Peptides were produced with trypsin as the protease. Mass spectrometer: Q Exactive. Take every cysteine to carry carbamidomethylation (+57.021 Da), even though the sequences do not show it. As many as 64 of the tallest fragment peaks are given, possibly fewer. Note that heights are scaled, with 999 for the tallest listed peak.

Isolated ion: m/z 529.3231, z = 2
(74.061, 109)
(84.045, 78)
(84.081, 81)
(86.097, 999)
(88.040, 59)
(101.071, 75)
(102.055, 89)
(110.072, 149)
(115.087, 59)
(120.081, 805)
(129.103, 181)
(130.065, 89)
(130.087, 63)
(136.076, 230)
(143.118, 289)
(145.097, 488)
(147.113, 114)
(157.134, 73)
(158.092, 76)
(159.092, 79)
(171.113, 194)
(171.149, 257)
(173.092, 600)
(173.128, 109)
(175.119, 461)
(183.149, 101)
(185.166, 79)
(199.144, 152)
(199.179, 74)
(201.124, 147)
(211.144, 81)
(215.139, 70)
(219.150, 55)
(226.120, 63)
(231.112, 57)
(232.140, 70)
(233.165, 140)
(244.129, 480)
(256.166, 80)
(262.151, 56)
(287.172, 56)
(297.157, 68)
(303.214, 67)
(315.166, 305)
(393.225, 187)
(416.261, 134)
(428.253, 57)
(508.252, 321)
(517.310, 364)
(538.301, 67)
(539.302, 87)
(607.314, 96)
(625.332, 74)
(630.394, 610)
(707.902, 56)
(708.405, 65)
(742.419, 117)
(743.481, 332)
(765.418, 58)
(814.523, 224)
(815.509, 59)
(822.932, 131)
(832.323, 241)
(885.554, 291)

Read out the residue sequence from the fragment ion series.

The neutral mass calculated from the precursor m/z 529.3231 and charge 2+ is 1056.632 Da.

y ions: C-terminus first, starting mass water plus a proton (19.018):
y1 175.119: +156.101 = R
y2 232.140: +57.021 = G
y4 416.261: +184.121 = a mass that would fit A + L/I
y5 517.310: +101.049 = T
y6 630.394: +113.084 = L/I
y7 743.481: +113.087 = L/I
y8 814.523: +71.042 = A
y9 885.554: +71.031 = A
Remainder from the last y ion to MH+: 172.08 = a mass that would fit A + T

b-ion ladder, read starting at the N-terminus, from a single proton (1.007):
b2 173.092: +172.085 = a mass that would fit A + T
b3 244.129: +71.037 = A
b4 315.166: +71.037 = A
b5 428.253: +113.087 = L/I

Reading, N- to C-terminus: [gap 172.085]AALLT[gap 184.121]GR (unresolved stretches are given as masses). Leu and Ile weigh the same, so both are written L.

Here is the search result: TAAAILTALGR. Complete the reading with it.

TA accounts for the 172.085 gap (calc. 172.085).
AL accounts for the 184.121 gap (calc. 184.121).
Its calculated mass is 1056.629 Da, and the precursor gives 1056.632.

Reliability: very high
Peaks accounted for: {"L/I immonium": 86.097, "y6": 630.394, "b2": 173.092, "a2": 145.097, "b3": 244.129, "y1": 175.119, "y5": 517.310, "y7": 743.481, "b4": 315.166, "y9": 885.554, "int(LG-CO)": 143.118, "y8": 814.523, "int(LG)": 171.113, "y4": 416.261, "a1": 74.061, "int(AAI)": 256.166, "y1-NH3": 158.092, "y2": 232.140, "int(LT)": 215.139, "b4-H2O": 297.157, "b3-H2O": 226.120, "b5": 428.253, "a4": 287.172}